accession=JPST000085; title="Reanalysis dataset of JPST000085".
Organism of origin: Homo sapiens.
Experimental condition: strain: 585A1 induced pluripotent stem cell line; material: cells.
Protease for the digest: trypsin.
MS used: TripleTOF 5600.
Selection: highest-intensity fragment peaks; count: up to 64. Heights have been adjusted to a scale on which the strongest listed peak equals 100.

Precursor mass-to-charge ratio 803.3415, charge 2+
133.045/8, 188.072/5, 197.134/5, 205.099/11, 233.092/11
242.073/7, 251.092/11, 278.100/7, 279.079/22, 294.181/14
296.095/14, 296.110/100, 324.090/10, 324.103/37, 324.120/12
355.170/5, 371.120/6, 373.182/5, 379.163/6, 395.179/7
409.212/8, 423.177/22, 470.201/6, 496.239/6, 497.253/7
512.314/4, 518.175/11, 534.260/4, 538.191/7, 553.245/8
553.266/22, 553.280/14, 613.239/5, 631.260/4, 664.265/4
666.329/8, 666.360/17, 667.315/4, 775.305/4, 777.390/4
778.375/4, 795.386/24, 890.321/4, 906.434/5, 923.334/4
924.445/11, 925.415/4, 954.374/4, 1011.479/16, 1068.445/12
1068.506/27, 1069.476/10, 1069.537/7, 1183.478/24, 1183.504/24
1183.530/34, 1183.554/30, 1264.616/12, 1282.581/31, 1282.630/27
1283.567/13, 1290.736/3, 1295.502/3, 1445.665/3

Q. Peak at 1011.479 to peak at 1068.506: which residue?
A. The observed gap, 57.027, agrees with the residue mass of glycine (G), 57.021.

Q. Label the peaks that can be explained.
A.
294.181,y2+ +FK
409.212,y3+ +D
496.239,y4+ +S
553.266,y5+ +G
666.360,y6+ +I
795.386,y7+ +E
924.445,y8+ +E
1011.479,y9+ +S
1068.506,y10+ +G
1183.504,y11+ +D
1282.581,y12+ +V
1445.665,y13+ +Y
324.103,b2+ +C[Carbamidomethyl]Y
423.177,b3+ +V
538.191,b4+ +D
777.390,y7-H2O+
778.375,y7-NH3+
906.434,y8-H2O+
133.045,a1+
296.110,a2+
395.179,a3+

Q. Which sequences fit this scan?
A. C[Carbamidomethyl]YVDGSEEIGSDFK
Certainty: 0.99
Runners-up: none

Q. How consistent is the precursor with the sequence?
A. Referenced to the computed m/z of 803.3405, the error is +1.2 ppm.